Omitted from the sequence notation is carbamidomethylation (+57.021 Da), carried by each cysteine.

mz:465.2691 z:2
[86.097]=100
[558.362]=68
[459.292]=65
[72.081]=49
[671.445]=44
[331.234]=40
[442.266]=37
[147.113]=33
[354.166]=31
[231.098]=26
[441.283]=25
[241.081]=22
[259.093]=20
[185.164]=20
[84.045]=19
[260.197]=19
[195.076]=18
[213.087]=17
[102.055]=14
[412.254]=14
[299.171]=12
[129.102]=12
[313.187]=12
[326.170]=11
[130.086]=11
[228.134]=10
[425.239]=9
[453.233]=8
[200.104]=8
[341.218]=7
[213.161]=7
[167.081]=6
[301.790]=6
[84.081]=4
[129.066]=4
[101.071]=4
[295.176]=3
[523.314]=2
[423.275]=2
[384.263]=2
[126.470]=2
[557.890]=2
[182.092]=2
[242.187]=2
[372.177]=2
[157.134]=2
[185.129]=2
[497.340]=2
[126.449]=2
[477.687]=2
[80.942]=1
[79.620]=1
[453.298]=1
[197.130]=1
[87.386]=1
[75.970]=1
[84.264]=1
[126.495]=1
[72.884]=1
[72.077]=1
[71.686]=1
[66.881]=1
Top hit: EELVQALK
Certainty: 99%
PTMs: none
Monoisotopic mass: 928.5229 Da
Precursor error: +0.8 ppm
Share of listed intensity explained: 88%
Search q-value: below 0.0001
Taxon: Sordaria macrospora
Interpreted peaks: y1 at 147.11 | y2 at 260.20 | y3 at 331.23 | y4 at 459.29 | y5 at 558.36 | y6 at 671.45 | b2 at 259.09 | b3 at 372.18 | y1-H2O at 129.10 | y1-NH3 at 130.09 | y2-H2O at 242.19 | y4-H2O at 441.28 | y4-NH3 at 442.27 | b2-H2O at 241.08 | b3-H2O at 354.17 | b4-H2O at 453.23 | a1 at 102.06 | a2 at 231.10 | int AL-CO at 157.13 | int AL at 185.13 | int LV-CO at 185.16 | int QA at 200.10 | int LV at 213.16 | int VQ at 228.13 | int VQA at 299.17 | int QAL at 313.19 | int LVQ at 341.22 | int LVQA at 412.25 | V immonium at 72.08 | E-H2O immonium at 84.05 | K-NH3 immonium at 84.08 | L/I immonium at 86.10 | Q immonium at 101.07

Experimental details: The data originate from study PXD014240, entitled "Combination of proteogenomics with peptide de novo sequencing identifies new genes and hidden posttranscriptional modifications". Taxon: Sordaria macrospora. Conditions of this sample: strain: R19027 (wild type); genotype: wild type; genome: PRJNA391581; material: mycelium; time: 7 days; medium: BMM liquid medium; method: trypsin digestion, pH 8. Enzymatic digestion was performed using trypsin.